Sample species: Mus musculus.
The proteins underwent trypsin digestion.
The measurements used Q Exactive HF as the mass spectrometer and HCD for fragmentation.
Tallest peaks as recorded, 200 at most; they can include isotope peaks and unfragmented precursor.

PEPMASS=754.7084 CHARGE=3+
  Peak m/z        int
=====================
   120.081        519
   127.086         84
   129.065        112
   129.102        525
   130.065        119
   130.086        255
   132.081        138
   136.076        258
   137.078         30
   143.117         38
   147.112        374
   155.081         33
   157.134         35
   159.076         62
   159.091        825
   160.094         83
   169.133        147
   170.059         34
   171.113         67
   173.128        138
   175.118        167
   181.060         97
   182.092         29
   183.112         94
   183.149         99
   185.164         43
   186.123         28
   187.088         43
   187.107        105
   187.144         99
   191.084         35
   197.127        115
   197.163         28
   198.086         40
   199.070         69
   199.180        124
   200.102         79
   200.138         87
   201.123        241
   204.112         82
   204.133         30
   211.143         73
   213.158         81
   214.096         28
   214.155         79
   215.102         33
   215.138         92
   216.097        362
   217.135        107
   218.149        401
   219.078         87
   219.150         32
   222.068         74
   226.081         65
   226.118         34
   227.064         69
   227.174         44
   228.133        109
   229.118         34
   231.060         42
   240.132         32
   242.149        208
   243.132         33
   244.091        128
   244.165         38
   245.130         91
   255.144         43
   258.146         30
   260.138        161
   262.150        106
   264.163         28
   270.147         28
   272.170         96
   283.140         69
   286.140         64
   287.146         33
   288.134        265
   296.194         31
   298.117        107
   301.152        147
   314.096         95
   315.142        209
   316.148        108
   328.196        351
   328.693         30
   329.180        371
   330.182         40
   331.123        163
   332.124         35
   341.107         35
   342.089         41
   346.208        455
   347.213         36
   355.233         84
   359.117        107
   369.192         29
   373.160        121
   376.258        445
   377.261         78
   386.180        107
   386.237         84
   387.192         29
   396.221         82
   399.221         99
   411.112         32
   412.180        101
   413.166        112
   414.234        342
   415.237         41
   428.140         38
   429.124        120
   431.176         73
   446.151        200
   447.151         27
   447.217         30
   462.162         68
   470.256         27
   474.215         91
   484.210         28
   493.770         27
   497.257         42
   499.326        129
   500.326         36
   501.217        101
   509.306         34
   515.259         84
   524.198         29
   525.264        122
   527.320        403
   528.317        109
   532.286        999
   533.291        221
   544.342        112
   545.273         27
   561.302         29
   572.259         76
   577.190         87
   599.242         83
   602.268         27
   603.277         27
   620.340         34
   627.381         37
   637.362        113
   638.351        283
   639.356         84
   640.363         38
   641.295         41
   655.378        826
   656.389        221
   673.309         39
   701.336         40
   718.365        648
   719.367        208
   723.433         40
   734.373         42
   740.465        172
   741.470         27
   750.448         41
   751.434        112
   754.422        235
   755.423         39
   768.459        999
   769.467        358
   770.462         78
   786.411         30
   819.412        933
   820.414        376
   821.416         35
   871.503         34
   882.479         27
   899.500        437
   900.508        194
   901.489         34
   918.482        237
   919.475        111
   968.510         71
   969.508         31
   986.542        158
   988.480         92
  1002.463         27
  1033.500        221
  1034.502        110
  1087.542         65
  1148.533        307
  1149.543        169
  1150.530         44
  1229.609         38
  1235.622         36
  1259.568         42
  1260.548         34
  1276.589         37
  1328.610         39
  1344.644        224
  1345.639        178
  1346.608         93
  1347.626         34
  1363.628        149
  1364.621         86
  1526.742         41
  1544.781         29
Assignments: y1 147.112; y2 218.149; y3 346.208; y4 532.286; y5 718.365; y6 819.412; y7 918.482; y8 1033.500; y9 1148.533; y10 1276.589; y11 1363.628; b2 186.123; b3 301.152; b4 414.234; b5 527.320; b5^2 264.163; b6 655.378; b6^2 328.196; b7 768.459; b8 899.500; b9 986.542; b9^2 493.770; b11 1229.609; b12 1344.644; y1-18 129.102; y1-17 130.086; y2-18 200.138; y2-17 201.123; y3-17 329.180; y4-17 515.259; y5-17 701.336; y10-17 1259.568; y11-17 1346.608; y11-18^2 673.309; b3-18 283.140; b4-18 396.221; b5-18 509.306; b6-18 637.362; b6-17 638.351; b7-18 750.448; b7-17 751.434; b8-17 882.479; b14-18 1526.742; a4 386.237; a5 499.326; a6 627.381; a7 740.465; a8 871.503; DV-28 internal 187.107; MS-28 internal 191.084; SQ-18 internal 198.086; IL-28 internal 199.180; QA internal 200.102; LQ-28 internal 214.155; DV internal 215.102; SQ internal 216.097; IM-28 internal 217.135; MS internal 219.078; IL internal 227.174; DI internal 229.118; DD internal 231.060; LQ internal 242.149; QD internal 244.091; IM internal 245.130; TW-28 internal 260.138; GDI internal 286.140; TW internal 288.134; WQ internal 315.142; DVT internal 316.148; SQD internal 331.123; ILQ internal 355.233; QDD internal 359.117; WQA internal 386.180; GDIL internal 399.221; DDVT internal 431.176; SQDD internal 446.151; MSQD internal 462.162; TWW internal 474.215; WWQA internal 572.259; TWWQ internal 602.268; Imm-W 159.091; Imm-W+i 160.094; y3-17+i 330.182; SQD internal+i 332.124; y3+i 347.213; b4+i 415.237; SQDD internal+i 447.151; a5+i 500.326; y4+i 533.291; b6-17+i 639.356; b6-17+2i 640.363; y5+i 719.367; a7+i 741.470; b7+i 769.467; y6+i 820.414; y6+2i 821.416; b8+i 900.508; y8+i 1034.502; y9+i 1149.543; b12+i 1345.639; y11+i 1364.621
Proposed sequence: KGDILQIMSQDDVTWWQAK [0.99]
Error: -5.2 ppm; Intensity explained: 71%; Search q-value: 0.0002; Measured neutral mass: 2261.103 Da